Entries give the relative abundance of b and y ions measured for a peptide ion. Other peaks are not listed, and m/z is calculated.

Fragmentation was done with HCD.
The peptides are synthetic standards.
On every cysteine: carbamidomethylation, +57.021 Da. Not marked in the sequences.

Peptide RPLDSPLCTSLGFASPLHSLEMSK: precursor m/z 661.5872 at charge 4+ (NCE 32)
147.113 : 16% "y1", 234.145 : 22% "y2", 254.161 : 3% "b2", 285.156 : 6% "b5^2+", 333.682 : 39% "b6^2+", 365.185 : 16% "y3",
367.245 : 3% "b3", 390.224 : 11% "b7^2+", 416.205 : 11% "y7^2+", 470.239 : 21% "b8^2+", 472.747 : 3% "y8^2+", 482.272 : 23% "b4",
494.228 : 8% "y4", 506.266 : 4% "y14^3+", 520.763 : 9% "b9^2+", 521.273 : 36% "y9^2+", 564.279 : 6% "b10^2+", 564.790 : 31% "y10^2+",
569.304 : 91% "b5", 600.308 : 21% "y11^2+", 607.312 : 7% "y5", 622.303 : 3% "y17^3+", 649.332 : 3% "b12^2+", 666.357 : 3% "b6",
673.842 : 24% "y12^2+", 694.344 : 29% "y6", 702.353 : 100% "y13^2+", 758.895 : 28% "y14^2+", 760.388 : 2% "b21^3+", 779.441 : 93% "b7",
802.411 : 16% "y15^2+", 831.403 : 22% "y7", 852.935 : 15% "y16^2+", 932.950 : 7% "y17^2+", 939.472 : 16% "b8", 944.487 : 6% "y8",
1040.519 : 9% "b9", 1041.540 : 48% "y9", 1127.551 : 11% "b10", 1128.572 : 29% "y10", 1199.609 : 17% "y11", 1297.657 : 1% "b12",
1346.677 : 2% "y12", 1403.699 : 7% "y13", 1516.783 : 2% "y14"

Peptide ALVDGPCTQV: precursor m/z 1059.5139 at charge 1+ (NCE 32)
185.128 : 19% "b2", 246.145 : 8% "y2", 284.197 : 6% "b3", 347.193 : 17% "y3", 399.224 : 4% "b4", 456.245 : 10% "b5",
507.223 : 8% "y4", 553.298 : 6% "b6", 604.276 : 100% "y5", 661.297 : 43% "y6", 713.329 : 9% "b7", 776.324 : 12% "y7",
814.376 : 11% "b8", 875.393 : 9% "y8", 942.435 : 9% "b9"

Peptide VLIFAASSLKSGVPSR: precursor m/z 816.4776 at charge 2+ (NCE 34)
175.119 : 38% "y1", 213.160 : 100% "b2", 326.244 : 33% "b3", 359.204 : 39% "y3", 473.312 : 9% "b4", 515.294 : 14% "y5",
580.325 : 19% "y12^2+", 602.326 : 42% "y6", 653.859 : 37% "y13^2+", 710.401 : 29% "y14^2+", 730.421 : 32% "y7", 843.505 : 25% "y8",
930.537 : 31% "y9", 1017.569 : 62% "y10", 1088.606 : 67% "y11", 1159.643 : 85% "y12", 1306.711 : 90% "y13", 1419.795 : 15% "y14"

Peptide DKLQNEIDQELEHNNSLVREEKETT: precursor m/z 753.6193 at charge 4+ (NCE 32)
120.066 : 58% "y1", 221.113 : 52% "y2", 244.129 : 100% "b2", 300.161 : 3% "b5^2+", 350.156 : 4% "y3", 357.213 : 62% "b3",
364.682 : 9% "b6^2+", 473.907 : 3% "y12^3+", 478.251 : 13% "y4", 478.738 : 6% "b8^2+", 485.272 : 20% "b4", 519.594 : 35% "y13^3+",
562.608 : 4% "y14^3+", 596.314 : 9% "y10^2+", 599.315 : 11% "b5", 600.302 : 22% "y15^3+", 607.288 : 18% "b10^2+", 607.293 : 18% "y5",
643.317 : 7% "y16^3+", 653.336 : 11% "y11^2+", 674.324 : 6% "b17^3+", 686.003 : 6% "y17^3+", 707.347 : 5% "b18^3+", 710.357 : 41% "y12^2+",
724.345 : 28% "y18^3+", 728.352 : 33% "b12^2+", 728.357 : 33% "b6", 762.040 : 12% "y19^3+", 778.887 : 56% "y13^2+", 796.881 : 3% "b13^2+",
805.054 : 4% "y20^3+", 841.441 : 18% "b7", 843.068 : 13% "y21^3+", 843.408 : 44% "y14^2+", 845.409 : 15% "b21^3+", 853.903 : 5% "b14^2+",
888.107 : 7% "b22^3+", 892.437 : 11% "y7", 899.950 : 25% "y15^2+", 923.449 : 7% "y23^3+", 931.121 : 8% "b23^3+", 954.440 : 5% "b16^2+",
956.468 : 27% "b8", 964.471 : 13% "y16^2+", 991.505 : 7% "y8", 1028.501 : 9% "y17^2+", 1084.527 : 8% "b9", 1086.014 : 24% "y18^2+",
1142.556 : 13% "y19^2+", 1191.622 : 6% "y10", 1207.078 : 5% "y20^2+", 1213.570 : 10% "b10", 1264.099 : 10% "y21^2+"

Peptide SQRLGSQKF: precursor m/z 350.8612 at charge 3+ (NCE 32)
166.086 : 77% "y1", 186.603 : 34% "b3^2+", 216.098 : 40% "b2", 294.181 : 71% "y2", 372.199 : 65% "b3", 542.305 : 100% "b5",
566.293 : 10% "y5", 629.337 : 10% "b6", 757.395 : 12% "b7"

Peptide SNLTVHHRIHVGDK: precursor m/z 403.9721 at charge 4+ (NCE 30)
147.113 : 37% "y1", 202.082 : 40% "b2", 262.140 : 11% "y2", 278.148 : 4% "y5^2+", 315.166 : 4% "b3", 319.161 : 31% "y3",
321.182 : 5% "y8^3+", 366.869 : 42% "y9^3+", 399.892 : 28% "y10^3+", 412.741 : 11% "y7^2+", 418.230 : 24% "y4", 432.242 : 2% "b11^3+",
433.574 : 29% "y11^3+", 471.269 : 29% "y12^3+", 473.254 : 5% "b8^2+", 481.270 : 87% "y8^2+", 549.799 : 100% "y9^2+", 555.289 : 15% "y5",
599.334 : 38% "y10^2+", 649.857 : 51% "y11^2+", 668.373 : 6% "y6", 706.399 : 4% "y12^2+", 824.474 : 6% "y7", 961.533 : 15% "y8"

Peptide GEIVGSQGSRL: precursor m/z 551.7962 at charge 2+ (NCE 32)
132.102 : 1% "y1", 187.071 : 21% "b2", 280.661 : 1% "y5^2+", 288.203 : 1% "y2", 300.155 : 36% "b3", 324.177 : 1% "y6^2+",
352.688 : 1% "y7^2+", 375.235 : 2% "y3", 399.224 : 3% "b4", 402.222 : 4% "y8^2+", 432.257 : 11% "y4", 456.245 : 1% "b5",
458.764 : 2% "y9^2+", 543.277 : 2% "b6", 560.315 : 7% "y5", 647.347 : 15% "y6", 704.369 : 100% "y7", 803.437 : 47% "y8",
916.521 : 7% "y9", 971.490 : 1% "b10"

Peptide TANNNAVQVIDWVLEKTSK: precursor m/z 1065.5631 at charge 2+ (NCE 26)
147.113 : 10% "y1", 234.145 : 6% "y2", 335.193 : 34% "y3", 463.287 : 45% "y4", 515.221 : 20% "b5", 586.258 : 50% "b6",
592.330 : 23% "y5", 685.326 : 32% "b7", 705.414 : 54% "y6", 804.483 : 12% "y7", 813.385 : 41% "b8", 865.478 : 9% "y15^2+",
912.453 : 45% "b9", 922.499 : 47% "y16^2+", 979.521 : 62% "y17^2+", 990.562 : 100% "y8", 1025.537 : 21% "b10", 1105.589 : 53% "y9",
1140.564 : 53% "b11", 1218.673 : 65% "y10", 1317.741 : 46% "y11", 1425.712 : 9% "b13", 1445.800 : 61% "y12", 1544.868 : 34% "y13"

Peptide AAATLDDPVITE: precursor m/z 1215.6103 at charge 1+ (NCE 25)
143.081 : 1% "b2", 148.060 : 1% "y1", 214.119 : 2% "b3", 249.108 : 2% "y2", 315.166 : 12% "b4", 362.192 : 9% "y3",
428.250 : 15% "b5", 461.261 : 1% "y4", 543.277 : 16% "b6", 558.313 : 100% "y5", 658.304 : 57% "b7", 673.340 : 12% "y6",
755.357 : 10% "b8", 788.367 : 3% "y7", 854.425 : 74% "b9", 901.451 : 3% "y8", 967.509 : 55% "b10", 1002.499 : 3% "y9",
1068.557 : 17% "b11", 1073.536 : 2% "y10"

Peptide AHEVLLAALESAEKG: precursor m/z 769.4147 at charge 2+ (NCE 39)
204.134 : 22% "y2", 209.103 : 100% "b2", 333.177 : 5% "y3", 338.146 : 87% "b3", 367.713 : 2% "b7^2+", 403.232 : 2% "b8^2+",
404.214 : 5% "y4", 437.214 : 28% "b4", 491.246 : 11% "y5", 550.298 : 17% "b5", 620.289 : 6% "y6", 663.382 : 10% "b6",
733.373 : 3% "y7", 734.420 : 14% "b7", 804.410 : 5% "y8", 805.457 : 13% "b8", 875.447 : 5% "y9", 918.541 : 1% "b9",
988.531 : 3% "y10", 1101.615 : 3% "y11", 1200.683 : 2% "y12", 1329.726 : 2% "y13"

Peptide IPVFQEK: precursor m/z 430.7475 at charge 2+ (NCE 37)
147.113 : 17% "y1", 211.144 : 7% "b2", 276.155 : 24% "y2", 374.205 : 24% "y6^2+", 404.214 : 19% "y3", 551.282 : 100% "y4",
650.351 : 58% "y5", 747.404 : 21% "y6"